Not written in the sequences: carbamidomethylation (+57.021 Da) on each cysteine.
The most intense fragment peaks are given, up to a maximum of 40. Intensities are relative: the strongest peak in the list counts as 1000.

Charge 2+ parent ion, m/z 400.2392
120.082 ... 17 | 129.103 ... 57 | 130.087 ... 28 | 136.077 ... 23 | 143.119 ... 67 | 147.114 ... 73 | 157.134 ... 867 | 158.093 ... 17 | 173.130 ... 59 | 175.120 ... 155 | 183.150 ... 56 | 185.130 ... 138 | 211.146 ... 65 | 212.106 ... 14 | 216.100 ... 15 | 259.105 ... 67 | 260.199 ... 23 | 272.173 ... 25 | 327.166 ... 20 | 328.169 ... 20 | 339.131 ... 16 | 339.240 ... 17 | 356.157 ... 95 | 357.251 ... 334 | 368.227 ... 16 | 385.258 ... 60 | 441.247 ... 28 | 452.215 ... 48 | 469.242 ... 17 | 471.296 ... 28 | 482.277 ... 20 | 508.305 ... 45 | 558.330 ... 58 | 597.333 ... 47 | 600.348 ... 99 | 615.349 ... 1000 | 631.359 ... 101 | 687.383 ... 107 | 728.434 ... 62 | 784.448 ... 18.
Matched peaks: y1 (147.11), y2 (260.20), y3 (357.25), y4 (471.30), y5 (558.33), y6 (615.35), y7 (728.43), b2 (185.13), y1-H2O (129.10), y1-NH3 (130.09), y3-H2O (339.24), a2 (157.13), internal-PL-CO (183.15), internal-PL (211.15), internal-NP (212.11), internal-GSN (259.11), internal-GSNP (356.16)
Putative peptide: ALGSNPLK
Confidence: firm, 99%
Modified residues: none
Share of listed intensity explained: 74%
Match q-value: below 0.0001
Source protein: Putative 4-hydroxy-4-methyl-2-oxoglutarate aldolase 3 (At5g56260, Q9FH13)
Taxon: Arabidopsis thaliana
Observed mass: 798.464 Da

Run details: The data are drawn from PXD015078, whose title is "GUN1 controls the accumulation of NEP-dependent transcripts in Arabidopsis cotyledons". The specimen is from Arabidopsis thaliana. Sample details: strain: Col-0; genotype: wild type; material: seedlings (cotyledons); treatment: lincomycin; time: 6 days after sowing; extract: soluble protein fraction. Proteins were proteolysed with trypsin. The measurements were made on Q Exactive.